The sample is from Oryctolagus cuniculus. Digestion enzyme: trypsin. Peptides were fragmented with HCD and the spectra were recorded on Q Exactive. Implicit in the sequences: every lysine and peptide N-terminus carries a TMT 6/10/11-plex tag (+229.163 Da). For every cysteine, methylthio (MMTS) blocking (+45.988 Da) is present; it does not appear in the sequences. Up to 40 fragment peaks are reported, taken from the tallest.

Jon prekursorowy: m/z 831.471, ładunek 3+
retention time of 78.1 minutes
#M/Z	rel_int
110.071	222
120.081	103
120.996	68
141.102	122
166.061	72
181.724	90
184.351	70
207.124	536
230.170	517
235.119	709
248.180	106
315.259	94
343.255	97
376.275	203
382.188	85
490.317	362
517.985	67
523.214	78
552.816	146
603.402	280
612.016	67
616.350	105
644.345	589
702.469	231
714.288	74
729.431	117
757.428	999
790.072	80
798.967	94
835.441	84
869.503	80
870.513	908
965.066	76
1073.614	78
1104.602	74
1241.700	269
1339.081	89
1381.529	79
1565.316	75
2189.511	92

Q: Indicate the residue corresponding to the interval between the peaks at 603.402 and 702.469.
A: Subtraction gives 99.067, which matches the residue mass of valine (V) (99.068).

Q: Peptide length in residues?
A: It has 18 residues.

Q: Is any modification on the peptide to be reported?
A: None to report.

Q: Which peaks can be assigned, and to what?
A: 376.275 (y1 +K) | 490.317 (y2 +N) | 603.402 (y3 +L) | 702.469 (y4 +V) | 1073.614 (y7 +NQE) | 1241.700 (y9 +PA) | 343.255 (b1 +L) | 644.345 (b4 +DGE) | 757.428 (b5 +I) | 870.513 (b6 +I) | 552.816 (b8^2 +PH) | 315.259 (a1) | 616.350 (a4) | 729.431 (a5) | 207.124 (int PH-28) | 235.119 (int PH) | 382.188 (int PHF) | 110.071 (H immonium) | 120.081 (F immonium) | 230.170 (cleaved tag)

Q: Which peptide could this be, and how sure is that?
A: LDGEIIPHFPANQEVLNK
ID confidence: 0.99
Lower-ranked matches: none found

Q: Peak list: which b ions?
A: b1, b4, b5, b6 and b8.